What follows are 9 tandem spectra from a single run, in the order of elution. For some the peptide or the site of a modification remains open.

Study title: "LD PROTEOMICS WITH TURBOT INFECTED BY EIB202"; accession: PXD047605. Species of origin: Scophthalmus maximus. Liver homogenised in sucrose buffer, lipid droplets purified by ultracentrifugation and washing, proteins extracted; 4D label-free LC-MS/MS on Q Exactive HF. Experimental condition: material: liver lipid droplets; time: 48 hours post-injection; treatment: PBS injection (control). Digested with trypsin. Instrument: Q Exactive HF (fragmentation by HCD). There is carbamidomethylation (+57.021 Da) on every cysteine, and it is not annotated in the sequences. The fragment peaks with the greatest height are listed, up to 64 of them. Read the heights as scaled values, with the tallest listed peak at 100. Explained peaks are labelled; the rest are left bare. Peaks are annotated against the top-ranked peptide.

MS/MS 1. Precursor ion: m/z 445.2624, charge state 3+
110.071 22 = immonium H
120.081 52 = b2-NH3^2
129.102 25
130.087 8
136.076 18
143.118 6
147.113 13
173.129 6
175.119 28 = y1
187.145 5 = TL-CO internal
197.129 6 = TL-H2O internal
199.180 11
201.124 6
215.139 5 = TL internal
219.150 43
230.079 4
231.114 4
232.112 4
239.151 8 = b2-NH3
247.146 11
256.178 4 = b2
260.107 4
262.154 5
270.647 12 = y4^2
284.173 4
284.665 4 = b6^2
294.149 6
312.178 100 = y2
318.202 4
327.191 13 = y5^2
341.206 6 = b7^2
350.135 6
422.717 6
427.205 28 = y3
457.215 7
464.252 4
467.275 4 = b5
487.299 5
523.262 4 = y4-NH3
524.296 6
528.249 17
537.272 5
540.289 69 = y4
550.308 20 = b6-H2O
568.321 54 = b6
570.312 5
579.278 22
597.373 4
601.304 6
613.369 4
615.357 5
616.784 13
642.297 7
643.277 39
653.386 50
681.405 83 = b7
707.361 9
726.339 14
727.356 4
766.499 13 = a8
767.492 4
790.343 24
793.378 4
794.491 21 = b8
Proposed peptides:
* VRPGGTLIIDHR (prob. 99%)
Mods: none; Calculated monoisotopic mass: 1332.7626 Da

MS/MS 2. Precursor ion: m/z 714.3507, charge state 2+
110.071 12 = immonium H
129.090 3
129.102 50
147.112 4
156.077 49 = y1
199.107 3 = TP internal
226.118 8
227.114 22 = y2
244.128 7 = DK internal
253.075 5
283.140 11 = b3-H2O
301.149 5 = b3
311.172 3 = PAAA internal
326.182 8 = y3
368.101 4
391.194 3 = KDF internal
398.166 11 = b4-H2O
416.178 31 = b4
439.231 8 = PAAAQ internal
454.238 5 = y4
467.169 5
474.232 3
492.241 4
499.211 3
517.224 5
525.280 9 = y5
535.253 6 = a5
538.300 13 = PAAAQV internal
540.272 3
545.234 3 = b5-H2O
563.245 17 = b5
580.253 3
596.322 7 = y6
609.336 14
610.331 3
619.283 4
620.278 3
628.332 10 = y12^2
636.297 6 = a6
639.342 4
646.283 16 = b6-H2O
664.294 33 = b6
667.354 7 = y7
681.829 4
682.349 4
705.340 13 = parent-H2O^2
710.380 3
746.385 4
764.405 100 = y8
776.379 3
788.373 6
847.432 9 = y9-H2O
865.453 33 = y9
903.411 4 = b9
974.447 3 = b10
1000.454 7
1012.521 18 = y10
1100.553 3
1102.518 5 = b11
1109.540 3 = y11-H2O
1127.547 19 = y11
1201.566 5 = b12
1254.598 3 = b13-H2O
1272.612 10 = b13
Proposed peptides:
* GDKDFTPAAAQVAH (prob. 99%)
Mods: none; Calculated monoisotopic mass: 1426.6841 Da

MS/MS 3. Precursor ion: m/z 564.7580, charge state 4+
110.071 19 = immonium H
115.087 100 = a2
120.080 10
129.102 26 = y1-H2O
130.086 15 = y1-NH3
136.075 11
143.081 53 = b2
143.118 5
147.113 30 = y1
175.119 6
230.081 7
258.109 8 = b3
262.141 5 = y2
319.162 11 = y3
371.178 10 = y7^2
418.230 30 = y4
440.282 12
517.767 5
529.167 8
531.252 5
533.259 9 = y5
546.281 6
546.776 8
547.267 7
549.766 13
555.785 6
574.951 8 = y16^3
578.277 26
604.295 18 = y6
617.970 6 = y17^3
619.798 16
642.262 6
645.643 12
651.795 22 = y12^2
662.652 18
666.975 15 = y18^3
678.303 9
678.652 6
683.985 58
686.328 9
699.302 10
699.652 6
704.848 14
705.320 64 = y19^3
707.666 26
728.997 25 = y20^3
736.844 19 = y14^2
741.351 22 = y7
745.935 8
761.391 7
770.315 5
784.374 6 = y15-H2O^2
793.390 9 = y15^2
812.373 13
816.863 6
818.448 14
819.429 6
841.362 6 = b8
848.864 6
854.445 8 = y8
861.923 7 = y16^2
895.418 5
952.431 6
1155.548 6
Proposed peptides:
* AADM(+15.99)EHLGIMGPM(+31.99)IHADVGDK (prob. 35%)
* AADM(+15.99)EHLGIM(+31.99)GPMIHADVGDK (prob. 35%)
* AADMEHLGIM(+31.99)GPM(+15.99)IHADVGDK (prob. 15%)
Positional isomers that this scan does not fully resolve.

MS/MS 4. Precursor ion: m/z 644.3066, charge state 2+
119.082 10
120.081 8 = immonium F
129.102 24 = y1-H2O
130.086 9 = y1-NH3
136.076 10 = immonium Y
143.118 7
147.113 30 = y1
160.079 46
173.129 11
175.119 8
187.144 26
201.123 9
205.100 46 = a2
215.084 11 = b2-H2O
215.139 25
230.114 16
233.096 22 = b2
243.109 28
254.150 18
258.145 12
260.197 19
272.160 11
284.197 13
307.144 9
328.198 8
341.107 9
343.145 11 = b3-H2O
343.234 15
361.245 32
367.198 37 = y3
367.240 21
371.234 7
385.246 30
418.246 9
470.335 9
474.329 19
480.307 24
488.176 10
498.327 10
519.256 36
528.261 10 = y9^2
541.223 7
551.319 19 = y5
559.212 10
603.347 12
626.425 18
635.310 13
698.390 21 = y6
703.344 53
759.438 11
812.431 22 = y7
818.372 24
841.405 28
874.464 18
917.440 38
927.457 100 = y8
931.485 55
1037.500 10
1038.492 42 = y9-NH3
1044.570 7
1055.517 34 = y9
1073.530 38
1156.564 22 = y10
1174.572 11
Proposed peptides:
* MTQN(+0.98)NFAIGYK (prob. 98%)
Mods: deamidation on N4; Calculated monoisotopic mass: 1286.5965 Da

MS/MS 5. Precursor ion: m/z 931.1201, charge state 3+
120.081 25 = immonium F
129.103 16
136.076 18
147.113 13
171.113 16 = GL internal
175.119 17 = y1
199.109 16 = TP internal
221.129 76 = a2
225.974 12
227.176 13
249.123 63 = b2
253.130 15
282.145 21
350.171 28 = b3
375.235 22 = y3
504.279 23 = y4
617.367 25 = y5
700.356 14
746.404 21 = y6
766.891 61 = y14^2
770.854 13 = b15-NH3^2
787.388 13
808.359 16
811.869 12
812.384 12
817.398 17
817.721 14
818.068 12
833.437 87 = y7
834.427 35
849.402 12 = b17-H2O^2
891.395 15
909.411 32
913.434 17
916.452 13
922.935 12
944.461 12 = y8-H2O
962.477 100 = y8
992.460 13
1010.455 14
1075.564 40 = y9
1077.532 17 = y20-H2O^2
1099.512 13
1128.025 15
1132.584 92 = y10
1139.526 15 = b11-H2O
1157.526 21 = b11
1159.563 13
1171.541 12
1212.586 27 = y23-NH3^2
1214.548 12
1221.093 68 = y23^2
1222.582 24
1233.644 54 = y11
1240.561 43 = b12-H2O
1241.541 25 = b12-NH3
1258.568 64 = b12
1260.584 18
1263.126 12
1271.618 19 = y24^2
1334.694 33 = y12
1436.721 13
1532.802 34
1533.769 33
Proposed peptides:
* TFTPATNHDTATPTTTGLESELESLR isolated at M+1 (prob. 99%)
Mods: none; Calculated monoisotopic mass: 2789.3355 Da

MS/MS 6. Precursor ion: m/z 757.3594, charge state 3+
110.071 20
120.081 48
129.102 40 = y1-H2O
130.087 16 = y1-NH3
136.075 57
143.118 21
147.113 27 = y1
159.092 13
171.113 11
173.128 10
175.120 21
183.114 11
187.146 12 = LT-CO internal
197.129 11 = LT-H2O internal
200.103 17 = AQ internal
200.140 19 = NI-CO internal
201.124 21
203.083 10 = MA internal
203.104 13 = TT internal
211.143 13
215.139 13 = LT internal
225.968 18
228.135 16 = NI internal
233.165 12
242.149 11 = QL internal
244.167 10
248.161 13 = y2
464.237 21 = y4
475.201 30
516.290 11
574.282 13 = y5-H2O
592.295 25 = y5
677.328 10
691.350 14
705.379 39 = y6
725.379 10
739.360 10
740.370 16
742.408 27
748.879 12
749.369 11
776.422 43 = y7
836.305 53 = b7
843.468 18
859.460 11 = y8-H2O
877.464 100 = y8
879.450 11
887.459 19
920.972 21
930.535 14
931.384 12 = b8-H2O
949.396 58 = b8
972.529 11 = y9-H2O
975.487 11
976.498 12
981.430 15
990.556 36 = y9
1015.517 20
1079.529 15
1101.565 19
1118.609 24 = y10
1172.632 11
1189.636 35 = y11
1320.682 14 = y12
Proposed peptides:
* M(+15.99)TTDEQNIMAQLTALQSETK isolated at M+1 (prob. 99%)
Mods: oxidation on M1; Calculated monoisotopic mass: 2268.0614 Da

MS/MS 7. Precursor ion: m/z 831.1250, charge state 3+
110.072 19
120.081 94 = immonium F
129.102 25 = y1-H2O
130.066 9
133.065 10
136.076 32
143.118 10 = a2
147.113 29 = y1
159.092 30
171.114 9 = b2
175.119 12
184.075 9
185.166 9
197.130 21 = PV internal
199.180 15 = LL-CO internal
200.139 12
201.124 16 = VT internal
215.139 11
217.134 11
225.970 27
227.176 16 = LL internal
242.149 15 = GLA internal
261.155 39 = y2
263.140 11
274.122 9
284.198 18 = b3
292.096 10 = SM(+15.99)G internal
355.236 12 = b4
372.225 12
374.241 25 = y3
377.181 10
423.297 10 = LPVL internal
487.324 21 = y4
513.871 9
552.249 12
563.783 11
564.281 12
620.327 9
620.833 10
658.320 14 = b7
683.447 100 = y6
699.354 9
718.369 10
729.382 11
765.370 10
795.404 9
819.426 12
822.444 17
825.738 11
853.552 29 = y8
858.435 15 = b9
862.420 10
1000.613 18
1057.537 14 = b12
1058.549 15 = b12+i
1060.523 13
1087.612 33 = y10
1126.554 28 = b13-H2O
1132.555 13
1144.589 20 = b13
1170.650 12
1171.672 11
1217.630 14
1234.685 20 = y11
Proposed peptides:
* LGLAN(+0.98)GMVTAGASLFSM(+15.99)GLPVLLNK (prob. 90%)
Mods: deamidation on N5 and oxidation on M17; Calculated monoisotopic mass: 2490.3226 Da

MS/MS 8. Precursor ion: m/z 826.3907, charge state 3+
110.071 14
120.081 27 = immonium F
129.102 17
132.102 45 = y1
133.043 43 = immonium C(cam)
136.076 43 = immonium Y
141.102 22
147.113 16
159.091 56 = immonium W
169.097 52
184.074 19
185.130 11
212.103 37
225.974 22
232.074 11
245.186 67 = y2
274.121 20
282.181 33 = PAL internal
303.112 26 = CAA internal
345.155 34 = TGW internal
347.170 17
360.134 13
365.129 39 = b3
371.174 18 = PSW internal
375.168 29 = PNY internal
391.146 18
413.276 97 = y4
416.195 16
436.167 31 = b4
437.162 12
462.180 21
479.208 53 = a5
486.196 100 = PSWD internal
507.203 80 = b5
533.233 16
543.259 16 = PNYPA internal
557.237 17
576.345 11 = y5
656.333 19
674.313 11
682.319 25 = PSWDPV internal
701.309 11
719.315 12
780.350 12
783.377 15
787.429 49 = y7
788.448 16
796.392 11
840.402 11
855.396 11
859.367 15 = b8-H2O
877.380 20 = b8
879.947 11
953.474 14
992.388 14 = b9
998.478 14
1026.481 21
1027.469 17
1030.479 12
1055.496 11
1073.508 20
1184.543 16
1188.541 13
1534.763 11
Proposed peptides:
* GFCAAPSWDPVTGWGTPNYPALL (prob. 90%)
Mods: only the fixed ones; Calculated monoisotopic mass: 2476.1522 Da

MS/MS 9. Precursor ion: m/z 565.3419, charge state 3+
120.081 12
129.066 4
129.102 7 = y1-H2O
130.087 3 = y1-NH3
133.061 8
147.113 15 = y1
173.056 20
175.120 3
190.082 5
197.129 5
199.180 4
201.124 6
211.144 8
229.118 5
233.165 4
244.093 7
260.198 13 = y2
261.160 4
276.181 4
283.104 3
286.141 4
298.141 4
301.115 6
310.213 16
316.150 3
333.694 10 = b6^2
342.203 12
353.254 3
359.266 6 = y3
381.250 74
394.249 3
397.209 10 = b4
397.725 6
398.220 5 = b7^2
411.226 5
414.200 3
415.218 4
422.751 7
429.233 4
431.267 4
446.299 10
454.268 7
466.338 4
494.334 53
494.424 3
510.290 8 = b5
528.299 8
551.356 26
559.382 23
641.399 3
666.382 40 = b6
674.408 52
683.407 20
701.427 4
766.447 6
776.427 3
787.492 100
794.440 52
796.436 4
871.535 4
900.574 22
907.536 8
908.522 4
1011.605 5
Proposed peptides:
* ELPGLREAVQQLVIK isolated at M+1 (prob. 35%)